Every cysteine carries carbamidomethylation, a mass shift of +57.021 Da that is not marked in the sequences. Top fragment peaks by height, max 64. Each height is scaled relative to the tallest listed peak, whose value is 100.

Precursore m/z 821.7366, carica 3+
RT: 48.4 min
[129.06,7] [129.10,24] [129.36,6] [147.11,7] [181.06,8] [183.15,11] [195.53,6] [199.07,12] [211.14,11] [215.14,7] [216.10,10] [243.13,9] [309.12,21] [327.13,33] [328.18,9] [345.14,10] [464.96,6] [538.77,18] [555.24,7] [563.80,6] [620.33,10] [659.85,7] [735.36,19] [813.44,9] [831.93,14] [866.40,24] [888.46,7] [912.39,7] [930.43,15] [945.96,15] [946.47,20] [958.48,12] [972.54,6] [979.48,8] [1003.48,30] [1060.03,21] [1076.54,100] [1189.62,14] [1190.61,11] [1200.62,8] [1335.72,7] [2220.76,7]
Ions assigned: {"183.15": "internal LP-CO", "199.07": "b2-H2O", "211.14": "internal LP", "215.14": "internal LE-CO", "216.10": "internal SQ", "243.13": "internal LE", "327.13": "b3-H2O", "345.14": "b3", "538.77": "y10^2", "555.24": "b5-H2O", "620.33": "y6", "735.36": "y7", "831.93": "y15^2", "866.40": "y8", "888.46": "y16^2", "912.39": "b8-H2O", "945.96": "y17^2", "979.48": "y9", "1003.48": "y18^2", "1060.03": "y19^2", "1076.54": "y10", "1189.62": "y11"}
Proposed sequence: ESQLDDLEESKLPLMDTSSAVR - almost certain
Molecular formula: C102H171N27O41S; Bond coverage: 11 of 21; Neutral mass: 2462.188 Da; Order not fixed by the main ion series: E1-Q3, E8-K11, T17-R22

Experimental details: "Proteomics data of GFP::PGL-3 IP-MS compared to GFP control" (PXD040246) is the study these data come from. Source organism: Caenorhabditis elegans. Experimental condition: material: embryos; treatment: heat stress (26 °C); extract: GFP-Trap immunoprecipitation. The digest was prepared with trypsin. These are HCD spectra acquired on Orbitrap Exploris 480.